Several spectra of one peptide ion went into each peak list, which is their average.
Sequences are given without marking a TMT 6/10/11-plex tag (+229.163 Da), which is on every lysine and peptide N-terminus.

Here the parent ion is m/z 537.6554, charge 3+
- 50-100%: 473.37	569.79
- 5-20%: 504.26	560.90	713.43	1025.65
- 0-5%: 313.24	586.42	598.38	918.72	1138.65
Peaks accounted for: 473.37 is y2, 586.42 is y3, 598.38 is b4, 713.43 is b5, 1025.65 is b8, 1138.65 is b9, 569.79 is b9²⁺, 504.26 is b8-H2O²⁺, 560.90 is b9-H2O²⁺
Interpretation: GPITDPSQLPK (fairly high)
Modified residues: only the fixed ones
Formula: C67[13C]8H125N15[15N]2O21
Monoisotopic mass: 1609.9445 Da
Explained intensity: 98%
Backbone bonds with an ion: 4 of 10
Order taken from the database: G1-T4, P6-Q8, P10-K11

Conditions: Species of origin: Zea mays. Acquired with CID fragmentation. Fragment m/z values are accurate only to about 0.5.